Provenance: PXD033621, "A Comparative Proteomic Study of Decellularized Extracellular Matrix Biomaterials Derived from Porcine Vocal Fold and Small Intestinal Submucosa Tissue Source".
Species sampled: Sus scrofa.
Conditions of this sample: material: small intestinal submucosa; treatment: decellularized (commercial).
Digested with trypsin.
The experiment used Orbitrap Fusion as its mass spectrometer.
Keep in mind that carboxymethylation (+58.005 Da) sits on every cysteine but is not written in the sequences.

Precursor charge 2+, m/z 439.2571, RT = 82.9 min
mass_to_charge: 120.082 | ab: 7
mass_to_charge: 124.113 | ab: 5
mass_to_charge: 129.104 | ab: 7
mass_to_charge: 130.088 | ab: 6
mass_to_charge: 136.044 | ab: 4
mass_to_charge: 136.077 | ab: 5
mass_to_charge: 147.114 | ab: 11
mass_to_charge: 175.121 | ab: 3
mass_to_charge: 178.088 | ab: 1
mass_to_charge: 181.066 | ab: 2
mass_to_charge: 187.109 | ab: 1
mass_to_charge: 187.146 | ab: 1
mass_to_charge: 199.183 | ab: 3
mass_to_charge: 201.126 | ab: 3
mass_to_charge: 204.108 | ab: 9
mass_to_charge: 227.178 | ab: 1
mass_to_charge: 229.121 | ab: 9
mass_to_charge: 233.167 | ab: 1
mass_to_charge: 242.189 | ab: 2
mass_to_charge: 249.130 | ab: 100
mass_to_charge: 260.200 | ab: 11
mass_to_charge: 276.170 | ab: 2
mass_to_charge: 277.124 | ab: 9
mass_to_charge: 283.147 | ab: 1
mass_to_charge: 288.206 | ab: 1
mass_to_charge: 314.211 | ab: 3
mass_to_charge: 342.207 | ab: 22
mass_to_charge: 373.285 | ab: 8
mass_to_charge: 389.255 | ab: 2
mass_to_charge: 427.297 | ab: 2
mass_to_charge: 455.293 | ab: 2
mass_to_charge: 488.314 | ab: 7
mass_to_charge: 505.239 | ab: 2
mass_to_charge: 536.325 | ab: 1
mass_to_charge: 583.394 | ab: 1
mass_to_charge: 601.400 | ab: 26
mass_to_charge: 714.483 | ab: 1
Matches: {"M[+31.9898]ILDLLK": "85%"}
PTMs: dioxidation on M1
Molecular formula: C39H72N8O12S
Monoisotopic mass: 876.4990 Da
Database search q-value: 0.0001
Ions assigned:
y1-18: 129.104
y1-17: 130.088
a1: 136.044
y1: 147.114
IL-28 internal: 199.183
LD-28 internal: 201.126
IL internal: 227.178
LD internal: 229.121
y2-18: 242.189
a2: 249.130
y2: 260.200
b2: 277.124
ILD internal: 342.207
y3: 373.285
ILDL internal: 455.293
y4: 488.314
b4: 505.239
y5-18: 583.394
y5: 601.400
y6: 714.483